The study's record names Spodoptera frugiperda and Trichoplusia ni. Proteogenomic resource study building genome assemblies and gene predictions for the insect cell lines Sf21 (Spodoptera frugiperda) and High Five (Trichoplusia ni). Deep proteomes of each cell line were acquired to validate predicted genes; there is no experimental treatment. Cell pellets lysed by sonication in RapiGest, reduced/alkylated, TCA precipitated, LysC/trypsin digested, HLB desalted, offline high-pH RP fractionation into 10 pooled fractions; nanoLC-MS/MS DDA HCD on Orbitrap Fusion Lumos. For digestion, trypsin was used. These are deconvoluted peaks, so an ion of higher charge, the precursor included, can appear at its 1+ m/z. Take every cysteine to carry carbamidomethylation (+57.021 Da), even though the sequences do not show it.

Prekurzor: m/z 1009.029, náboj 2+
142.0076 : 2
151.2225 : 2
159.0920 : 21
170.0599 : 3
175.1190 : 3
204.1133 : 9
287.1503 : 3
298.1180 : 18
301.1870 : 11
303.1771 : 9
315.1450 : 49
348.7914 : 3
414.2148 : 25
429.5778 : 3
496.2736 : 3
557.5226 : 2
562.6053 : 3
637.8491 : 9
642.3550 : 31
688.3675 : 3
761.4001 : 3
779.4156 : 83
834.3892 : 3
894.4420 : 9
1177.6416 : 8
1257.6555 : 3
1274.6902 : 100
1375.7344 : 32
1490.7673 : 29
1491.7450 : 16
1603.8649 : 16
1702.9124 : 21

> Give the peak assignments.
159.0920,imm(W)
175.1190,y(1)
287.1503,a(2)
298.1180,b(2)-NH3
303.1771,y(2)
315.1450,b(2)
414.2148,b(3)
496.2736,internal PGILD
637.8491,y(11)^2+
642.3550,y(5)
761.4001,y(6)-H2O
779.4156,y(6)
894.4420,y(7)
1177.6416,y(10)
1257.6555,y(11)-NH3
1274.6902,y(11)
1375.7344,y(12)
1490.7673,y(13)
1603.8649,y(14)
1702.9124,y(15)

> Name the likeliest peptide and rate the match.
#1 WQVIDTPGILDHPLEQR, 0.99